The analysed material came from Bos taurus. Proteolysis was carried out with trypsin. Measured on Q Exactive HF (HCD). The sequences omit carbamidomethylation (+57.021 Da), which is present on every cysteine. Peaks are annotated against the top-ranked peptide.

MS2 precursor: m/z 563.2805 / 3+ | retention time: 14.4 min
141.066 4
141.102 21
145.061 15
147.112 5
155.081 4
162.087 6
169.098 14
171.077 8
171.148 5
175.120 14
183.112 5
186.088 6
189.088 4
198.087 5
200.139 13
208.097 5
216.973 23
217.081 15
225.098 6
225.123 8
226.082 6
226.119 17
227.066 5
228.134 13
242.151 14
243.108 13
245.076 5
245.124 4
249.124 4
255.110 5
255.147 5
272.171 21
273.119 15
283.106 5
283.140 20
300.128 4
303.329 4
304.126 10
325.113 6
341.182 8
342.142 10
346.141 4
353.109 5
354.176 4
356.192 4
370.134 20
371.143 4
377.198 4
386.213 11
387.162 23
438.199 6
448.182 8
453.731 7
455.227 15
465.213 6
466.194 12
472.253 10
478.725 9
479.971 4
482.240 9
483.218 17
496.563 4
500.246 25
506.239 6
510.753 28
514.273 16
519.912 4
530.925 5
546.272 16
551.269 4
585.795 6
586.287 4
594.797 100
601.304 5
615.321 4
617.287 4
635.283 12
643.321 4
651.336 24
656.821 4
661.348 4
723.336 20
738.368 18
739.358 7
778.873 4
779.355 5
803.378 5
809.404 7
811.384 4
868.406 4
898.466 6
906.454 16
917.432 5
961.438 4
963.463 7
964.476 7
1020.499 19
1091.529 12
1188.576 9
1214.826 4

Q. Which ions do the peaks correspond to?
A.
- 175.120: y1 +R
- 272.171: y2 +P
- 386.213: y3 +N
- 514.273: y4 +Q
- 651.336: y5 +H
- 738.368: y6 +S
- 809.404: y7 +A
- 906.454: y8 +P
- 453.731: y8++
- 963.463: y9 +G
- 482.240: y9++
- 1020.499: y10 +G
- 510.753: y10++
- 1091.529: y11 +A
- 546.272: y11++
- 1188.576: y12 +P
- 594.797: y12++
- 145.061: b2 +SG
- 273.119: b3 +Q
- 387.162: b4 +N
- 500.246: b5 +L
- 255.147: y2-NH3
- 249.124: y4-NH3++
- 585.795: y12-H2O++
- 586.287: y12-NH3++
- 255.110: b3-H2O
- 370.134: b4-NH3
- 483.218: b5-NH3
- 245.124: a3
- 472.253: a5
- 141.102: int PA-CO
- 155.081: int GP
- 169.098: int PA
- 186.088: int GQ
- 200.139: int NL-CO
- 225.098: int SH
- 226.119: int PAG
- 228.134: int NL
- 243.108: int QN
- 283.140: int PAGG
- 300.128: int GQN
- 356.192: int QNL

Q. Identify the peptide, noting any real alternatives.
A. SGQNLPAGGPASHQNPR
Chance of being right: 0.99

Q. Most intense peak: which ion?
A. The signal at m/z 594.797 is annotated y12++: the last 12 residues (PAGGPASHQNPR), charge 2+.